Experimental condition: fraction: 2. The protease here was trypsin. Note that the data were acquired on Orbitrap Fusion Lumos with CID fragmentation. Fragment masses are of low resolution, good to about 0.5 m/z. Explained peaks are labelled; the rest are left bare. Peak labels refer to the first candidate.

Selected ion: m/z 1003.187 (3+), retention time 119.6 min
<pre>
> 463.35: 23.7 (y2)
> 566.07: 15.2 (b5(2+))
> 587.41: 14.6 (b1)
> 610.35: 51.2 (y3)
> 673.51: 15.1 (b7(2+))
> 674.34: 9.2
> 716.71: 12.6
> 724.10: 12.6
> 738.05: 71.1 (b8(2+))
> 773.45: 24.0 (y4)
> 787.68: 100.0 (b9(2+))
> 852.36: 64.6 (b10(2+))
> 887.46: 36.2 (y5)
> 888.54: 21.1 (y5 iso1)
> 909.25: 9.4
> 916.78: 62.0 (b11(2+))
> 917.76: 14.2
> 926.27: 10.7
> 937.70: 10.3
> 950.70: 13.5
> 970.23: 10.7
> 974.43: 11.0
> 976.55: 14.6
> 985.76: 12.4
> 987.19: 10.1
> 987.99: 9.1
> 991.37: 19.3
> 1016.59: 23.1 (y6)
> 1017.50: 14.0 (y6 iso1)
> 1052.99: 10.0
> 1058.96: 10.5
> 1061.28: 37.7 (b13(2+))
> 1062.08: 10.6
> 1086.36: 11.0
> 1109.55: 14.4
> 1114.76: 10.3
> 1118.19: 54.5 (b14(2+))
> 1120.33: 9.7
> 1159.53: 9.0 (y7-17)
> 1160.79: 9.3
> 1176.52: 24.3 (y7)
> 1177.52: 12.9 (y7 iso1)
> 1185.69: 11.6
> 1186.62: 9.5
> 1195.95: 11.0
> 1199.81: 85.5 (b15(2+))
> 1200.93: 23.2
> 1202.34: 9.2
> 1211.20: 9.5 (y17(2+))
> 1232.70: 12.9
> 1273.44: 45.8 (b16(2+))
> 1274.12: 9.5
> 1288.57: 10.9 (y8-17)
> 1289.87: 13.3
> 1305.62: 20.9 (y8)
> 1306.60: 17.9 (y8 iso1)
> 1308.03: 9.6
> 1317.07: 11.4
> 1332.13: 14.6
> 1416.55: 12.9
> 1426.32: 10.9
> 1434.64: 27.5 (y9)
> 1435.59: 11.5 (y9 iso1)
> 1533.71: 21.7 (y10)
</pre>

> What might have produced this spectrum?
1. (+229.16)-K(+229.16)PWFLTNEVEEC(+57.02)ENYFSK(+229.16) | 99%

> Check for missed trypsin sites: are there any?
Count: 0.

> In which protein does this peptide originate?
NAD-capped RNA hydrolase NUDT12 (NUDT12, Q9BQG2), residues 106 to 123.

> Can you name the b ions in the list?
b1, b5, b7, b8, b9, b10, b11, b13, b14, b15 and b16.

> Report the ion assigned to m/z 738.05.
The peak at m/z 738.05 is the ion b8(2+), which here means the first 8 residues (KPWFLTNE), charge 2+.